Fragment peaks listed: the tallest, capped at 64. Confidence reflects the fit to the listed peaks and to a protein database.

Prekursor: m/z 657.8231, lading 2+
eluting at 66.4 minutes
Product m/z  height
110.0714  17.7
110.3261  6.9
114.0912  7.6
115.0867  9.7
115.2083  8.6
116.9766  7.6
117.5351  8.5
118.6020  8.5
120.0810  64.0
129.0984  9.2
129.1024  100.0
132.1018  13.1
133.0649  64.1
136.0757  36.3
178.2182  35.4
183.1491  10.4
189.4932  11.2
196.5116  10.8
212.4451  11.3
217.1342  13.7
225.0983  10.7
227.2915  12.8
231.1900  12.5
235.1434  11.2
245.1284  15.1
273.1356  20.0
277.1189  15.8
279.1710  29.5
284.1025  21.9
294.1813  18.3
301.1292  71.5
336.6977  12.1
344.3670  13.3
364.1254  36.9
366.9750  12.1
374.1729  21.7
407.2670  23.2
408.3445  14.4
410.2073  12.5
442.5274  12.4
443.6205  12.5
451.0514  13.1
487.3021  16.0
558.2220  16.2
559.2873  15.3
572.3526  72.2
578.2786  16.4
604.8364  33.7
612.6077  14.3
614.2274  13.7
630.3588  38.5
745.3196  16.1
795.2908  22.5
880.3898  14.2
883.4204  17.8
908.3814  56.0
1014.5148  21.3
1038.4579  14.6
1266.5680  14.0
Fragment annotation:
132.1018  y1 +L
279.1710  y2 +F
407.2670  y3 +K
1014.5148  y8
301.1292  b2 +YH
795.2908  b6
908.3814  b7 +I
114.0912  y1-H2O
614.2274  b5-H2O
273.1356  a2
880.3898  a7
110.0714  Imm-H
120.0810  Imm-F
136.0757  Imm-Y
Likeliest peptide: YHSDEYIKFL
Match confidence: 99%
Competing matches: none close
Mods: none; Calculated mass: 1313.6292 Da; Organism: Homo sapiens; Observed mass: 1313.632 Da; Residues whose order the peaks leave open: Y1-H2, S3-Y6

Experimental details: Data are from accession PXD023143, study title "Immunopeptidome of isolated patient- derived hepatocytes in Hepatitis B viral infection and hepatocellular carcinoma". Sample organism: Homo sapiens. The sample: extract: HLA-I bound peptides (immunoprecipitation). No digest: the peptides were measured without adding a protease. MS instrument: Orbitrap Fusion Lumos | fragmentation: HCD.